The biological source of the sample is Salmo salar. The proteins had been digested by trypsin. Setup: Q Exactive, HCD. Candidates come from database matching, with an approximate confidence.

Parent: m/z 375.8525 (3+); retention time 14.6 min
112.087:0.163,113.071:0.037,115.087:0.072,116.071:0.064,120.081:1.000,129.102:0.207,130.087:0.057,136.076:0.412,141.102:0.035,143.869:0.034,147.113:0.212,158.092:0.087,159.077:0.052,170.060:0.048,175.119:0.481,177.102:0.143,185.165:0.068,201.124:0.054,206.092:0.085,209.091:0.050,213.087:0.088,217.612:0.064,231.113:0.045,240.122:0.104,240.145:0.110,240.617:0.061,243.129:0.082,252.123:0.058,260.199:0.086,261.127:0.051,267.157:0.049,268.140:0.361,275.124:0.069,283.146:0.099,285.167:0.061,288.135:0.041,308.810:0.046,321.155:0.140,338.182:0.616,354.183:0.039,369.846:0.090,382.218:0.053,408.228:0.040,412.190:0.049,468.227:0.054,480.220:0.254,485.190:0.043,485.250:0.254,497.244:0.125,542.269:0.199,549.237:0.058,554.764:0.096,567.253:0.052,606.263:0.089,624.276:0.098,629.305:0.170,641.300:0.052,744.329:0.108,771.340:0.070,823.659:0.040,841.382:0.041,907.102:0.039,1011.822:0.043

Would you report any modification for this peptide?
No.

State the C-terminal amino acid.
Arginine, i.e. R.

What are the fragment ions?
mz,ion
175.12,y1+ +R
338.18,y2+ +Y
485.25,y3+ +F
243.13,y3++
542.27,y4+ +G
629.31,y5+ +S
744.33,y6+ +D
841.38,y7+ +P
285.17,b2+ +QR
382.22,b3+ +P
497.24,b4+ +D
641.30,b6+ +SG
321.16,b6++
158.09,y1-NH3+
468.23,y3-NH3+
412.19,y7-H2O++
267.16,b2-H2O+
268.14,b2-NH3+
480.22,b4-NH3+
240.12,b4-H2O++
240.62,b4-NH3++
567.25,b5-NH3+
624.28,b6-NH3+
771.34,b7-NH3+
369.85,parent-H2O+++
213.09,int. PD
112.09,immonium R-NH3
120.08,immonium F
136.08,immonium Y

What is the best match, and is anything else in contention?
QRPDSGFYR, 99%

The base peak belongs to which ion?
The signal at m/z 120.081 corresponds to immonium F, namely the immonium ion of phenylalanine.

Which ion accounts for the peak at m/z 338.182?
Ion y2+ is the peak at m/z 338.182: the last 2 residues (YR), charge 1+.

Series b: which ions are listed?
b2, b3, b4 and b6.